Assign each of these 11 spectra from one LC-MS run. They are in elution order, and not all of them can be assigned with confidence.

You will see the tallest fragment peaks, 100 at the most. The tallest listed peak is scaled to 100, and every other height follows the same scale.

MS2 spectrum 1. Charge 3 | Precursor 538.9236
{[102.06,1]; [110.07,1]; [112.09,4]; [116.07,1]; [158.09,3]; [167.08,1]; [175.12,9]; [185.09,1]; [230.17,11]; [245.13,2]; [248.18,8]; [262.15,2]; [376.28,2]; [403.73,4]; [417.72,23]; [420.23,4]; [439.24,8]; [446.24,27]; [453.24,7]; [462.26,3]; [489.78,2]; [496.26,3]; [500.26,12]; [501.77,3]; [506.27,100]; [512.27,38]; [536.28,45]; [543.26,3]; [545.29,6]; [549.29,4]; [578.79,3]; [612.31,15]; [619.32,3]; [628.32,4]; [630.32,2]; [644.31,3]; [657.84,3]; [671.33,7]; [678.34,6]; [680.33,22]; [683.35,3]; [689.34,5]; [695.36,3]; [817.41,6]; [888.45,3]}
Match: [TMT6plex]-MTSERAPS[Phospho]PSSR
Chance of being right: 99%
Close rivals: nothing close
Modifications: a TMT 6/10/11-plex tag on the N-terminus and phosphorylation on S8
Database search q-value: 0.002
Organism: Homo sapiens
Labelled peaks: y1 (175.12), y2 (262.15), y4 (446.24), b2 (462.26), b3 (549.29), b4 (678.34), b5^2 (417.72), b6^2 (453.24), b7^2 (501.77), y1-NH3 (158.09), y2-NH3 (245.13), y6-H3PO4 (612.31), y7-H3PO4 (683.35), y8-H3PO4^2 (420.23), y11-H3PO4^2 (578.79), b5-NH3 (817.41), b6-NH3 (888.45), b8-H3PO4^2 (536.28), b10-H3PO4^2 (628.32), p-H3PO4^3 (506.27), int. PS-H2O (167.08), int. PS (185.09), imm E (102.06), imm R-NH3 (112.09), tag ion (230.17)

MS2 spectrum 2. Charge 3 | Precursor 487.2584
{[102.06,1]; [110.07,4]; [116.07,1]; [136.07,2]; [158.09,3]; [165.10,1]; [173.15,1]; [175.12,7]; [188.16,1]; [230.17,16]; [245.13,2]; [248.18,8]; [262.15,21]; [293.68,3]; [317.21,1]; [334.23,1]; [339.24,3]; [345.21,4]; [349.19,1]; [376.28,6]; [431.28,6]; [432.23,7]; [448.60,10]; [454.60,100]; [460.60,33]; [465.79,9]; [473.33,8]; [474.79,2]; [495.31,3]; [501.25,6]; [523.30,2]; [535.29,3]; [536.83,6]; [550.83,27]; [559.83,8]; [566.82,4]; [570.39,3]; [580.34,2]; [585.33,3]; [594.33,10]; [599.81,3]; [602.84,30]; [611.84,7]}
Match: [TMT6plex]-SDS[Phospho]LK[TMT6plex]ESR
Chance of being right: 99%
Close rivals: nothing close
Modifications: a TMT 6/10/11-plex tag on the N-terminus, phosphorylation on S3 and a TMT 6/10/11-plex tag on K5
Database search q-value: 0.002
Organism: Homo sapiens
Labelled peaks: y1 (175.12), y2 (262.15), y5^2 (431.28), b1 (317.21), b2 (432.23), b5^2 (535.29), b6^2 (599.81), y1-NH3 (158.09), y2-NH3 (245.13), y6-H3PO4^2 (465.79), y7-H3PO4^2 (523.30), b3-H3PO4 (501.25), b6-H3PO4^2 (550.83), p-H3PO4^3 (454.60), imm E (102.06), tag ion (230.17)

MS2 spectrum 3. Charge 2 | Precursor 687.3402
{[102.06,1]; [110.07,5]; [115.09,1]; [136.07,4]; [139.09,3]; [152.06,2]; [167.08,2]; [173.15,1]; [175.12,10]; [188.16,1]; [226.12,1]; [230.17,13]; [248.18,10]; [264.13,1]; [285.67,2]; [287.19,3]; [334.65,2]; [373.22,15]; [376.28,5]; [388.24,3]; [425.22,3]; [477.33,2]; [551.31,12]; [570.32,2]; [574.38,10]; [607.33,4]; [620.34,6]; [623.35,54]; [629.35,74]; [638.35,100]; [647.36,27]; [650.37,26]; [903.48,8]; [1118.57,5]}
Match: [TMT6plex]-GTYVPSS[Phospho]PTR
Chance of being right: 80%
Close rivals: [TMT6plex]-GTYVPS[Phospho]SPTR - 15%
The fragments leave the site open.
Organism: Homo sapiens
Labelled peaks under the best match: y1 (175.12), y3 (373.22), b1 (287.19), b2 (388.24), b3 (551.31), b4 (650.37), b7-H3PO4 (903.48), p-H3PO4^2 (638.35), tag ion (230.17)

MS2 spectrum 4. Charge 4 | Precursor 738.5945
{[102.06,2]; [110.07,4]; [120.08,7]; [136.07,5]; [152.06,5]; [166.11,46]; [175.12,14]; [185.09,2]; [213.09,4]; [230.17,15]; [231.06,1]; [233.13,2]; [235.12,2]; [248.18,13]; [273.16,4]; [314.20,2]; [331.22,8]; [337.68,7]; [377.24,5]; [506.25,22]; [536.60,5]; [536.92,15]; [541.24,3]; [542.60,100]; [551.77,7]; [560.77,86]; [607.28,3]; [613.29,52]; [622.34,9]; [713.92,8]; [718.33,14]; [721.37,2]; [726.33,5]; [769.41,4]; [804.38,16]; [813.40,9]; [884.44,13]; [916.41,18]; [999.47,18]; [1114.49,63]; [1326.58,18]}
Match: [TMT6plex]-FTGSFDDDPDPHRDPYGEEVDRR
Chance of being right: 99%
Close rivals: nothing close
Modifications: a TMT 6/10/11-plex tag on the N-terminus
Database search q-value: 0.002
Organism: Homo sapiens
Labelled peaks: y1 (175.12), y2 (331.22), y2^2 (166.11), y4^2 (273.16), y5^2 (337.68), y9^2 (560.77), y13^2 (813.40), y13^3 (542.60), y15^3 (613.29), b1 (377.24), b4 (622.34), b5 (769.41), b6 (884.44), b7 (999.47), b8 (1114.49), b10 (1326.58), b14^2 (916.41), y2-NH3 (314.20), y9-H2O^2 (551.77), y13-H2O^2 (804.38), int. DP-CO (185.09), int. DP (213.09), int. DD (231.06), int. PH (235.12), int. DPHR (506.25), int. PDPHRD (718.33), imm E (102.06), imm H (110.07), imm F (120.08), tag ion (230.17)

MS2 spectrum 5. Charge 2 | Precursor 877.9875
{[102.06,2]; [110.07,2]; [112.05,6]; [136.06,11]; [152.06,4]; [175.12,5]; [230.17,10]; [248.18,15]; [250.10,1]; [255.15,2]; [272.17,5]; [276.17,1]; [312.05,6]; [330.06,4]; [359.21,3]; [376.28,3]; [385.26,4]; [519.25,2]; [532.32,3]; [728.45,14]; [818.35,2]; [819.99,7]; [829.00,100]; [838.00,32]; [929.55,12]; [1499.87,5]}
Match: [TMT6plex]-ESK[TMT6plex]GS[Phospho]PVFLPR
Chance of being right: 90%
Close rivals: [TMT6plex]-ES[Phospho]K[TMT6plex]GSPVFLPR - 10%
The fragments leave the site open.
Modifications: a TMT 6/10/11-plex tag on the N-terminus, a TMT 6/10/11-plex tag on K3 and phosphorylation on S5
Organism: Homo sapiens
Labelled peaks under the best match: y1 (175.12), y2 (272.17), y3 (385.26), y4 (532.32), y6 (728.45), b1 (359.21), y2-NH3 (255.15), b5-H3PO4 (929.55), p-H3PO4^2 (829.00), imm E (102.06), tag ion (230.17)

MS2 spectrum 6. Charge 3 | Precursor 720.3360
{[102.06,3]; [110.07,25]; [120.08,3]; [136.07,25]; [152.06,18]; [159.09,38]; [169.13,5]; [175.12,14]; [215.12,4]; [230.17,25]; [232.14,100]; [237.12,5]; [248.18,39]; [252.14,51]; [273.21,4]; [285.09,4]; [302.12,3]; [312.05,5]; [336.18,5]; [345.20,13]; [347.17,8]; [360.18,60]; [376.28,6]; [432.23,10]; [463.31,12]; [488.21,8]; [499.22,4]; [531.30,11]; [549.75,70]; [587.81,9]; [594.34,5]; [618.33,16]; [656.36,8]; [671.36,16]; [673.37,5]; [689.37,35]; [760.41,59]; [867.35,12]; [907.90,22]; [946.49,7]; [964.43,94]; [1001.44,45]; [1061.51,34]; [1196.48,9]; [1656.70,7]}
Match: [TMT6plex]-DSVSAAWDTYDTDRDGR
Chance of being right: 99%
Close rivals: nothing close
Modifications: a TMT 6/10/11-plex tag on the N-terminus
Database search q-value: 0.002
Organism: Homo sapiens
Labelled peaks: y1 (175.12), y2 (232.14), y3 (347.17), y4^2 (252.14), y6^2 (360.18), y8^2 (499.22), y9^2 (549.75), y16^2 (907.90), b1 (345.20), b2 (432.23), b3 (531.30), b4 (618.33), b5 (689.37), b6 (760.41), b7 (946.49), b8 (1061.51), b15^2 (964.43), y2-NH3 (215.12), y10-NH3 (1196.48), b5-H2O (671.36), int. WD (302.12), int. DTDR (488.21), imm W (159.09), tag ion (230.17)

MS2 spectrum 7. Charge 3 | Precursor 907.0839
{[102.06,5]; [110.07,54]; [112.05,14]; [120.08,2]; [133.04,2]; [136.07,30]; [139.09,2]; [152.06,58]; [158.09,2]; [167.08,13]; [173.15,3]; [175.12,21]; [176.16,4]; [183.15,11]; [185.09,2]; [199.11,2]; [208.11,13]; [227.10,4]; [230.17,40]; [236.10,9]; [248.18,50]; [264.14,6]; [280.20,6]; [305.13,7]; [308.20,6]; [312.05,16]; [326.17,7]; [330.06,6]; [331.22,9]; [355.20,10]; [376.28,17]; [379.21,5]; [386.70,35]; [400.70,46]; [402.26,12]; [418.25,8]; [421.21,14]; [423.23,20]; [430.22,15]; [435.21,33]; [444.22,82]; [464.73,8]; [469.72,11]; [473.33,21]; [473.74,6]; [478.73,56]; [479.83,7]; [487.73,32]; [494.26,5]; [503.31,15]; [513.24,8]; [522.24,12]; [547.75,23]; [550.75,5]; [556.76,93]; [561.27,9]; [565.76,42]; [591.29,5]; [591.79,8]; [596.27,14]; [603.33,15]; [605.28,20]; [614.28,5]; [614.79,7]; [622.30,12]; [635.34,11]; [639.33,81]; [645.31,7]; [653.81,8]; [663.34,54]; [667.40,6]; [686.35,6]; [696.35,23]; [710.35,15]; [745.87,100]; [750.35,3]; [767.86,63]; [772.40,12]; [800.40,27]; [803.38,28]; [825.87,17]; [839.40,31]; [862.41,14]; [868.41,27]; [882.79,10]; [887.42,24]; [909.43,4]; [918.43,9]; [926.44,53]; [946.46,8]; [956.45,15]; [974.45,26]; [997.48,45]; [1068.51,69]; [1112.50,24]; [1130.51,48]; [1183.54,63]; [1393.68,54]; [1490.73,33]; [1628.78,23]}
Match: [+229.1629]-TATC[+58.0055]HS[+79.9663]SSSPPIDAASAEPYGFR
Chance of being right: 55%
Close rivals: [+229.1629]-TATC[+58.0055]HSSSS[+79.9663]PPIDAASAEPYGFR - 15%; [+229.1629]-TATC[+58.0055]HSS[+79.9663]SSPPIDAASAEPYGFR - 10%
The fragments leave the site open.
Labelled peaks under the best match: y1 (175.12), y3 (379.21), y5 (639.33), y7 (839.40), y8 (926.44), y9 (997.48), y10 (1068.51), y11 (1183.54), y13 (1393.68), y14 (1490.73), y14^2 (745.87), b1 (331.22), b2 (402.26), b3 (503.31), y1-NH3 (158.09), y5-NH3 (622.30), y6-H2O (750.35), int. PPI (308.20), int. PID (326.17), int. PPID (423.23), int. PPIDA (494.26), imm E (102.06), imm H (110.07), imm F (120.08), tag ion (230.17)

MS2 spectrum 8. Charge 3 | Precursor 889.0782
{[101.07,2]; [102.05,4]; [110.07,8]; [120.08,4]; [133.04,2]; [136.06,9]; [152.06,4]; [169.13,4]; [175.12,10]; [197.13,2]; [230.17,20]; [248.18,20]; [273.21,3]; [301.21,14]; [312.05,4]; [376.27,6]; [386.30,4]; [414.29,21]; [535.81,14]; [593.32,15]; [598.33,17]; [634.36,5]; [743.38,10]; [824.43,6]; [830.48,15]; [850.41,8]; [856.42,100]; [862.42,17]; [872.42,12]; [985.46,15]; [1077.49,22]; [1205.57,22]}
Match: [TMT6plex]-ALPS[Phospho]EDEEGQDDK[TMT6plex]DFYLR
Chance of being right: 90%
Close rivals: nothing close
Modifications: a TMT 6/10/11-plex tag on the N-terminus, phosphorylation on S4 and a TMT 6/10/11-plex tag on K13
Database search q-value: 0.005
Organism: Homo sapiens
Labelled peaks: y1 (175.12), y4 (598.33), y6^2 (535.81), y7^2 (593.32), y10^2 (743.38), y12^2 (872.42), b1 (301.21), b2 (414.29), y16-H3PO4^2 (1077.49), b6-H3PO4 (824.43), b14-H3PO4^2 (985.46), a1 (273.21), a2 (386.30), p-H3PO4^3 (856.42), imm Q (101.07), imm E (102.05), imm F (120.08), tag ion (230.17)

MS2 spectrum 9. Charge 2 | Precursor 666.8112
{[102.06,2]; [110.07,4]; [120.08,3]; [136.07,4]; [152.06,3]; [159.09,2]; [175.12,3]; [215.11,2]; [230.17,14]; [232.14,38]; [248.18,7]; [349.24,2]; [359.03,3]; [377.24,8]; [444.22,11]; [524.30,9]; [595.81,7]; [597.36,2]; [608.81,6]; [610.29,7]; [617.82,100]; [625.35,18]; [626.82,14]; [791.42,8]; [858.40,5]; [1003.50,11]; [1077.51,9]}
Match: [TMT6plex]-FFTPS[Phospho]PDGR
Chance of being right: 99%
Close rivals: nothing close
Modifications: a TMT 6/10/11-plex tag on the N-terminus and phosphorylation on S5
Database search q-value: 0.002
Labelled peaks: y1 (175.12), y2 (232.14), y4 (444.22), b1 (377.24), b2 (524.30), b3 (625.35), y2-NH3 (215.11), y6-H3PO4 (610.29), y8-H3PO4 (858.40), b5-H3PO4 (791.42), b7-H3PO4 (1003.50), a1 (349.24), a3 (597.36), p-H3PO4^2 (617.82), imm F (120.08), tag ion (230.17)

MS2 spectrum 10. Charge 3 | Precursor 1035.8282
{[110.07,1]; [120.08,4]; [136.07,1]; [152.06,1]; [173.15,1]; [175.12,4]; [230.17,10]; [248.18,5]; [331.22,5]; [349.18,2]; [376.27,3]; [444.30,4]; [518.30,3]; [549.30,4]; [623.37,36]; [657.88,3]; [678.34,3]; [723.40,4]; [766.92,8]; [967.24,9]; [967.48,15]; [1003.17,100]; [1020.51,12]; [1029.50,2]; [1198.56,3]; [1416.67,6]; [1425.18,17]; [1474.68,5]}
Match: [+229.1629]-TIC[+58.0055]TFDSSGFESMS[+79.9663]PIK[+229.1629]ETVSSR
Chance of being right: 90%
Close rivals: nothing close
Organism: Homo sapiens
Labelled peaks: y1 (175.12), y3 (349.18), y5 (549.30), y6 (678.34), y7^2 (518.30), y9^2 (623.37), b1 (331.22), b2 (444.30), y10-H3PO4^2 (657.88), y11-H3PO4^2 (723.40), y12-H3PO4^2 (766.92), y17-H3PO4^2 (1020.51), p-H3PO4^3 (1003.17), imm F (120.08), tag ion (230.17)

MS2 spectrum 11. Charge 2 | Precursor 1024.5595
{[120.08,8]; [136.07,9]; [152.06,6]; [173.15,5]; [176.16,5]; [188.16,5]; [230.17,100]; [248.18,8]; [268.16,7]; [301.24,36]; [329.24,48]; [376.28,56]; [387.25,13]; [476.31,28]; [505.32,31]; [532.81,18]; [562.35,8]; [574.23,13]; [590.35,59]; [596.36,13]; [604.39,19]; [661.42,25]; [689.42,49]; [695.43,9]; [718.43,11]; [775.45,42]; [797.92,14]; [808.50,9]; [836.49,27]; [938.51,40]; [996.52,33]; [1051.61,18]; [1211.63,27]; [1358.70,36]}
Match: [+229.1629]-VFNVFC[+58.0055]LYGNVEK[+229.1629]
Chance of being right: 90%
Close rivals: nothing close
Organism: Homo sapiens
Labelled peaks: y1 (376.28), y2 (505.32), y3 (604.39), y4 (718.43), y5 (775.45), y6 (938.51), y7 (1051.61), b1 (329.24), b2 (476.31), b3 (590.35), b4 (689.42), b5 (836.49), a1 (301.24), a3 (562.35), a4 (661.42), imm F (120.08), tag ion (230.17)

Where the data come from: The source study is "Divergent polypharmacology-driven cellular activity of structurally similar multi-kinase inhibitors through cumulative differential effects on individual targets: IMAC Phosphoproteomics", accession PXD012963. The biological material was derived from Homo sapiens. H1155 cells treated 3 h with 1 µM drug or DMSO; TMT 6-plex labelling, basic pH reversed-phase fractionation into 12 fractions, IMAC phosphopeptide enrichment; nano C18 LC, 120 min gradient, Q Exactive Plus data-dependent MS/MS. Conditions of this sample: strain: NCI-H1155; material: cells; health: lung cancer cell line; dose: 1 µM; time: 3 h; extract: IMAC phosphopeptide enrichment; tmt channels: DMSO vehicle, foretinib, cabozantinib (duplicates each). Proteolysis: trypsin.